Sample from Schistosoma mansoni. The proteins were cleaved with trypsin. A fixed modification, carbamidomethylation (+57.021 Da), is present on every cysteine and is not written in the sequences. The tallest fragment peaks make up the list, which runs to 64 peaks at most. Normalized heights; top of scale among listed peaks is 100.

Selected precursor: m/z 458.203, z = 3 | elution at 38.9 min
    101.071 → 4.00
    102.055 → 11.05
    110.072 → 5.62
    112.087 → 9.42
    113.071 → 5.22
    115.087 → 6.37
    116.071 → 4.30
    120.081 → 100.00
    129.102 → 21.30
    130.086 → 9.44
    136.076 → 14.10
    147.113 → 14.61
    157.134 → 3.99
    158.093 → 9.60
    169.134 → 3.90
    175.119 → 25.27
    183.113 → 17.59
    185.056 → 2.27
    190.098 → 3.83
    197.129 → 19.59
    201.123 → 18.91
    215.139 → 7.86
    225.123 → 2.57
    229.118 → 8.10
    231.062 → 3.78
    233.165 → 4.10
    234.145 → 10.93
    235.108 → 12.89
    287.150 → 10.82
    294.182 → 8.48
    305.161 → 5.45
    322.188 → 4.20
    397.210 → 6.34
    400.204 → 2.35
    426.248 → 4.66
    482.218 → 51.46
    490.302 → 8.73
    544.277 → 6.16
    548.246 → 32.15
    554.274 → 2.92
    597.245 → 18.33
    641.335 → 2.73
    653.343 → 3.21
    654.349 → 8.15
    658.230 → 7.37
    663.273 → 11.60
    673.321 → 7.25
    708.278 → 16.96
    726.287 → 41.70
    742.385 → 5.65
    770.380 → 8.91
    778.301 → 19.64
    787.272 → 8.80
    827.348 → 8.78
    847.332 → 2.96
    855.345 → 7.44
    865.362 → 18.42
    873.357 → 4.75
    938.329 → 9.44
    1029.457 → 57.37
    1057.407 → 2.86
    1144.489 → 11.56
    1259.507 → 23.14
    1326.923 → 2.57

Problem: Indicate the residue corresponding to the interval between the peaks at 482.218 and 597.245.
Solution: Measured gap 115.027 versus residue mass 115.027: a match to aspartate (D).

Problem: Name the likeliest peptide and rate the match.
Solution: LDDFREDCFR
Posterior probability: 0.99

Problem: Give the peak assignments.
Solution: y1 +R at 175.12, y2 +F at 322.19, y3 +C at 482.22, y4 +D at 597.25, y5 +E at 726.29, y7 +FR at 1029.46, y8 +D at 1144.49, y9 +D at 1259.51, b2 +LD at 229.12, y1-NH3 at 158.09, y2-NH3 at 305.16, y5-H2O at 708.28, y6-NH3 at 865.36, a2 at 201.12, int DD at 231.06, int DFRE at 548.25, imm. E at 102.06, imm. R-NH3 at 112.09, imm. F at 120.08

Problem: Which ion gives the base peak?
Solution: That's imm. F at m/z 120.081, in other words the immonium ion of phenylalanine.

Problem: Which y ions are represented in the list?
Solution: y1, y2, y3, y4, y5, y7, y8 and y9.